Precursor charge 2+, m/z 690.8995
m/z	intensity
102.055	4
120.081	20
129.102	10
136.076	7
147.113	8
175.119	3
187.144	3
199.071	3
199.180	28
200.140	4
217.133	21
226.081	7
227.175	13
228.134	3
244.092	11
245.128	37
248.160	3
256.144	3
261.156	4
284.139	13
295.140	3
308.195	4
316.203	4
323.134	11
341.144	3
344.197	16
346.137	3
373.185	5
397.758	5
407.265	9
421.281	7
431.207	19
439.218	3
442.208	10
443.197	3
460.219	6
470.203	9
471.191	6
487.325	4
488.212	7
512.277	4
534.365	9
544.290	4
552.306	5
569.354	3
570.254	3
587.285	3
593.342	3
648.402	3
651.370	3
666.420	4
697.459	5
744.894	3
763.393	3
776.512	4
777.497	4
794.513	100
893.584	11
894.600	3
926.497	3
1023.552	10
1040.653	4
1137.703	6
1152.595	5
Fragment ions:
y1 +K: 147.113
y2 +N: 261.156
y4 +LI: 487.325
y6 +PI: 697.459
y7 +P: 794.513
y7^2: 397.758
y8 +V: 893.584
y9 +F: 1040.653
y10 +P: 1137.703
y10^2: 569.354
b2 +EN: 244.092
b3 +P: 341.144
b4 +F: 488.212
b5 +V: 587.285
y1-H2O: 129.102
y7-NH3: 777.497
b2-H2O: 226.081
b3-H2O: 323.134
b4-H2O: 470.203
b4-NH3: 471.191
b5-NH3: 570.254
a1: 102.055
a4: 460.219
int(IN-CO): 200.140
int(PF-CO): 217.133
int(IN): 228.134
int(PF): 245.128
int(PPI): 308.195
int(PFV): 344.197
int(VPPI): 407.265
int(PPIL): 421.281
int(PPILI): 534.365
F immonium: 120.081
Ranking:
1. ENPFVPPILINK 99%
Mods: none
Chemical formula: C66H105N15O17
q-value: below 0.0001
Measured neutral mass: 1379.784 Da
Stretches of unproven order: E1-N2, P7-I8
Probable second peptide in the scan: LIEPFQVLYEK/2 at m/z 689.88, with b2 227.175, y3 439.218, y4 552.306, y5 651.370, y7 926.497, y8 1023.552, y9 1152.595

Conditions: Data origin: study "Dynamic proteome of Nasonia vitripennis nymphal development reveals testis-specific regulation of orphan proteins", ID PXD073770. Derived from Nasonia vitripennis. The sample was digested using trypsin. The spectra were recorded on Q Exactive HF.